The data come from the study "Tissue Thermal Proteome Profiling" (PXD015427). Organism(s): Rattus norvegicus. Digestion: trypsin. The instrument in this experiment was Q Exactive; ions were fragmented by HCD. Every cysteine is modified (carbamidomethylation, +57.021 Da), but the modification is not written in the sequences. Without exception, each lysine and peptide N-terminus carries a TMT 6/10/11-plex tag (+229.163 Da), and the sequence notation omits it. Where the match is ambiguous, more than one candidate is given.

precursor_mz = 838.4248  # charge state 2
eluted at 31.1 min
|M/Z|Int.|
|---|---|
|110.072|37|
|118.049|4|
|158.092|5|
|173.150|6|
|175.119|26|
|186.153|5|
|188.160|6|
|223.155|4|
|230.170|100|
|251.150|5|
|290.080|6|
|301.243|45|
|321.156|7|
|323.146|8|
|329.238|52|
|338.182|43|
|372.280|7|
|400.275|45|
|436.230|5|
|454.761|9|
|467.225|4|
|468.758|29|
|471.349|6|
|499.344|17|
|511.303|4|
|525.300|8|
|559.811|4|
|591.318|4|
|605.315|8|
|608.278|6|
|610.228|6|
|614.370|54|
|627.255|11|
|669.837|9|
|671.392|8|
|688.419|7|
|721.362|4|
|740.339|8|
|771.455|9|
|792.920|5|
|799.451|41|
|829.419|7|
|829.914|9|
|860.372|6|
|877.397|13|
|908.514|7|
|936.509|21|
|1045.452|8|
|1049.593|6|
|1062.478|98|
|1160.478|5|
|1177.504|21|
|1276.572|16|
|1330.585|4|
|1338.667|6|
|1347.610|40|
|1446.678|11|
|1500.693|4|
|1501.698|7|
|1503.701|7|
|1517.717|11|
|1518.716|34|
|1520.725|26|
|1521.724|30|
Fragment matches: 175.119: y1 +R | 338.182: y2 +Y | 467.225: y3 +E | 627.255: y4 +C | 740.339: y5 +I | 877.397: y6 +H | 1062.478: y8 +GQ | 1177.504: y9 +D | 1276.572: y10 +V | 1347.610: y11 +A | 329.238: b1 +V | 400.275: b2 +A | 499.344: b3 +V | 614.370: b4 +D | 671.392: b5 +G | 799.451: b6 +Q | 936.509: b7 +H | 468.758: b7++ | 1049.593: b8 +I | 525.300: b8++ | 605.315: b9++ +C | 1338.667: b10 +E | 669.837: b10++ | 158.092: y1-NH3 | 321.156: y2-NH3 | 610.228: y4-NH3 | 860.372: y6-NH3 | 1045.452: y8-NH3 | 1160.478: y9-NH3 | 1330.585: y11-NH3 | 301.243: a1 | 372.280: a2 | 471.349: a3 | 771.455: a6 | 908.514: a7 | 829.419: precursor-H2O++ | 829.914: precursor-NH3++ | 223.155: int HI-CO | 251.150: int HI | 290.080: int CE | 323.146: int GQH | 436.230: int GQHI | 110.072: Imm-H | 230.170: whole tag
Proposed peptide: VAVDGQHICEYR (99%)
Theoretical neutral mass: 1674.8351 Da; Precursor mass error: -0.0 ppm; Matched intensity: 82%; Backbone bonds with an ion: 11 of 11; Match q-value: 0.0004; From protein: Galectin 5 (Lgals5, G3V7N2); Residues: 109-120; Protein's organism: Rattus norvegicus; Neutral mass: 1674.835 Da